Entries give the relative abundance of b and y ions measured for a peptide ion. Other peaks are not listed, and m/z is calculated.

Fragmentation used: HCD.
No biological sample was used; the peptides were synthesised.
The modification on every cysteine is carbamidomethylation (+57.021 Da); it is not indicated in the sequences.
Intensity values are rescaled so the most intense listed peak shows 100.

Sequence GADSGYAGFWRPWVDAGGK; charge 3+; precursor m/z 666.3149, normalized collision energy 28
129.0659 / 34 "b2";
147.1128 / 10 "y1";
204.1343 / 6 "y2";
244.0928 / 26 "b3";
261.1557 / 6 "y3";
331.1248 / 15 "b4";
332.1928 / 28 "y4";
388.1463 / 8 "b5";
447.2198 / 8 "y5";
493.2643 / 4 "y9^2+";
551.2096 / 8 "b6";
586.3040 / 10 "y10^2+";
622.2467 / 5 "b7";
659.8382 / 11 "y11^2+";
688.3489 / 70 "y12^2+";
723.8675 / 90 "y13^2+";
732.3675 / 4 "y7";
805.3992 / 46 "y14^2+";
829.4203 / 11 "y8";
833.9099 / 100 "y15^2+";
877.4259 / 73 "y16^2+";
934.9394 / 62 "y17^2+"

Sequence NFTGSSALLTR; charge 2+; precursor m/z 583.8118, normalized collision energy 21
175.1190 / 2 "y1";
262.1186 / 55 "b2";
276.1666 / 6 "y2";
363.1663 / 15 "b3";
389.2507 / 6 "y3";
420.1878 / 1 "b4";
453.2562 / 5 "y9^2+";
502.3347 / 6 "y4";
507.2198 / 2 "b5";
526.7904 / 7 "y10^2+";
573.3719 / 6 "y5";
594.2518 / 1 "b6";
660.4039 / 10 "y6";
665.2889 / 1 "b7";
747.4359 / 9 "y7";
778.3730 / 1 "b8";
804.4574 / 50 "y8";
891.4570 / 2 "b9";
905.5051 / 100 "y9"

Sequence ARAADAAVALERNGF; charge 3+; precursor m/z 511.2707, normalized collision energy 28
166.0863 / 7 "y1";
223.1077 / 3 "y2";
228.1455 / 1 "b2";
278.6455 / 2 "b6^2+";
299.1826 / 1 "b3";
311.6508 / 1 "y5^2+";
314.1641 / 12 "b7^2+";
337.1506 / 1 "y3";
363.6983 / 17 "b8^2+";
368.1928 / 9 "y6^2+";
370.2197 / 1 "b4";
399.2169 / 8 "b9^2+";
403.7114 / 5 "y7^2+";
453.2456 / 2 "y8^2+";
455.7589 / 1 "b10^2+";
485.2467 / 6 "b5";
493.2518 / 10 "y4";
556.2838 / 19 "b6";
598.3307 / 6 "b12^2+";
622.2944 / 46 "y5";
627.3209 / 100 "b7";
655.3522 / 6 "b13^2+";
683.8629 / 9 "b14^2+";
726.3893 / 32 "b8";
735.3784 / 44 "y6";
797.4265 / 20 "b9";
806.4155 / 48 "y7";
905.4839 / 5 "y8";
910.5105 / 1 "b10";
976.5211 / 1 "y9"

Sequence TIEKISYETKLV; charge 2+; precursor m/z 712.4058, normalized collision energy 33
215.1390 / 100 "b2";
231.1703 / 44 "y2";
344.1816 / 29 "b3";
359.2653 / 29 "y3";
460.3130 / 28 "y4";
585.3607 / 71 "b5";
653.8663 / 33 "b11^2+";
964.4986 / 23 "b8";
1065.5463 / 25 "b9";
1209.6725 / 34 "y10"